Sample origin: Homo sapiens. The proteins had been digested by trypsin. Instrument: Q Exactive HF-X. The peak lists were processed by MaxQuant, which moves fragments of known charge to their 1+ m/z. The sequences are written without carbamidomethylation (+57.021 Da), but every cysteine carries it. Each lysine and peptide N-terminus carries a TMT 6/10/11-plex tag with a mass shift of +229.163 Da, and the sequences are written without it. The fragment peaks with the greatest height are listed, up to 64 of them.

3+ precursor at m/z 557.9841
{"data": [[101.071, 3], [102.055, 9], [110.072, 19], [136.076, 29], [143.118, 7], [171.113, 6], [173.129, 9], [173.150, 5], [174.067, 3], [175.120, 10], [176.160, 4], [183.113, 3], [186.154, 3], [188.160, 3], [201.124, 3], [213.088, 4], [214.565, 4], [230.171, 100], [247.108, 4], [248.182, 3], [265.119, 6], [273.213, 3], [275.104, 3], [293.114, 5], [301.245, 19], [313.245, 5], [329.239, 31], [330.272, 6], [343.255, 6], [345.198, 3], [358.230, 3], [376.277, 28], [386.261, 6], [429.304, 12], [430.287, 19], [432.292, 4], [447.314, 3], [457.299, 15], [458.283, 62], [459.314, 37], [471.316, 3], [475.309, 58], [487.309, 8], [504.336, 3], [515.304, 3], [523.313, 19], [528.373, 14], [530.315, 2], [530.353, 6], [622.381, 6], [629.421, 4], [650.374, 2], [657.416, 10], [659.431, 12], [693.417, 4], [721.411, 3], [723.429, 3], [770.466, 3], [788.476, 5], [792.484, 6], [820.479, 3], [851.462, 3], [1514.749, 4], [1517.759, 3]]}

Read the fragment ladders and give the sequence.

The precursor's neutral mass is 1670.930 Da, given m/z 557.9841 and charge 3+.

In the y series, reading runs from the C-terminus and begins at water plus a proton (19.018):
y1 376.277: +357.259 = K(+229.16)
y2 523.313: +147.036 = M(+15.99)
y3 622.381: +99.068 = V
y4 723.429: +101.048 = T
Difference between MH+ and the last y ion: 948.51 = residues not identified by this step

Reading the b ions from the N-terminus, with a proton (1.007) as the start:
b1 329.239: +328.232 = V with the terminal +229.16
b2 430.287: +101.048 = T

Joining the ladders at b 430.287 and y 723.429: 519.23 = residues not identified by this step

That gives VT{519.23}TVM[+15.9949]K; these steps do not settle the rest.

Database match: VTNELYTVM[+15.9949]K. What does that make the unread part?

NELY weighs 519.233, for the gap of 519.23.
Calculated mass 1670.932 Da; observed 1670.930 Da.

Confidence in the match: 98%
Peak annotations: intact tag = 230.171 | y2-CH4SO = 459.314 | b1 = 329.239 | imm(Y) = 136.076 | y1 = 376.277 | b2 = 430.287 | y2 = 523.313 | a1 = 301.245 | y4-CH4SO = 659.431 | imm(E) = 102.055 | y3 = 622.381 | y4 = 723.429